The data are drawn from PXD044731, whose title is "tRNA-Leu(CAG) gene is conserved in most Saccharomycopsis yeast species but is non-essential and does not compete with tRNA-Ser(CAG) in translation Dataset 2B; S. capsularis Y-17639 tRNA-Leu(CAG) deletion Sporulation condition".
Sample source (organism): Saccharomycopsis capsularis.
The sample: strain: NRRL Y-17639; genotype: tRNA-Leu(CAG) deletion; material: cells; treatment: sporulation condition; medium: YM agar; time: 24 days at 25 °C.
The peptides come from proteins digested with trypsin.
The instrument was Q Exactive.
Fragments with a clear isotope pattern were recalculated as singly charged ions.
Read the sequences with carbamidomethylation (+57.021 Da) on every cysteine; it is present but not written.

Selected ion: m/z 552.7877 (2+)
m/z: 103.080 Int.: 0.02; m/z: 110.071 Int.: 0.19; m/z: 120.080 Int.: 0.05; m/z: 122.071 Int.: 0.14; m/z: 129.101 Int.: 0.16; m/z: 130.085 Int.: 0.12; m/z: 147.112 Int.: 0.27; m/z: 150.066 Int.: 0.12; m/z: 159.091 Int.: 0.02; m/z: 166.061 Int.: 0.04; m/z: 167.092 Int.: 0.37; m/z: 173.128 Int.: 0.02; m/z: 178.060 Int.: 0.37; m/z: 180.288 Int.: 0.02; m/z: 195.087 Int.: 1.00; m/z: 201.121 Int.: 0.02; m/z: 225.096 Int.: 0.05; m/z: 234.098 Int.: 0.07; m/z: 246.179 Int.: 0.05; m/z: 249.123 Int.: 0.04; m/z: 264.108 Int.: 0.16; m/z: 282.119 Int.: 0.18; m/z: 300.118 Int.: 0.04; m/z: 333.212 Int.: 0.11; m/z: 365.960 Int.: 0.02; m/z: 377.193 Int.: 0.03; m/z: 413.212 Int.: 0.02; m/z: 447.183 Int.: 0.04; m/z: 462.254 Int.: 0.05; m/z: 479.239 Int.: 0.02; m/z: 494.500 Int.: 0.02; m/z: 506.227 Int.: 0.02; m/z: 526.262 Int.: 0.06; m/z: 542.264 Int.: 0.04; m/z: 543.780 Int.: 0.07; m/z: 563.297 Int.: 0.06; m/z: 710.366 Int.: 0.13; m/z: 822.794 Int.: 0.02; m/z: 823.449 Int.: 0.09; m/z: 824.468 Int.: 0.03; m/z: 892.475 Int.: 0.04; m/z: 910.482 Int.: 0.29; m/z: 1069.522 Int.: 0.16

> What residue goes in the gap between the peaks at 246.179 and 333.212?
The gap amounts to 87.033; the matching residue is serine (S) at residue mass 87.032.

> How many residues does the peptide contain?
Peptide length = 10 residues.

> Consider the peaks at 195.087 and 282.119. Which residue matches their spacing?
With a residue mass of 87.032, serine (S) matches the gap of 87.032.

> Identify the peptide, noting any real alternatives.
GHSIFTESVK (0.99)

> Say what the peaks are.
H immonium (110.071), F immonium (120.080), y1-H2O+ (129.101), y1-NH3+ (130.085), y1+ (147.112), a2+ (167.092), internal-SI-CO (173.128), b2+ (195.087), internal-SI (201.121), internal-HS (225.096), y2+ (246.179), internal-FT (249.123), b3-H2O+ (264.108), b3+ (282.119), y3+ (333.212), b4-H2O+ (377.193), y4+ (462.254), b5+ (542.264), parent-H2O++ (543.780), y5+ (563.297), y6+ (710.366), y7+ (823.449), y8-H2O+ (892.475), y8+ (910.482)

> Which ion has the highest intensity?
m/z 195.087 represents b2+, namely the first 2 residues (GH), charge 1+.

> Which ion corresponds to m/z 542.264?
m/z 542.264 is labelled b5+, which refers to the first 5 residues (GHSIF), charge 1+.

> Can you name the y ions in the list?
y1, y2, y3, y4, y5, y6, y7 and y8.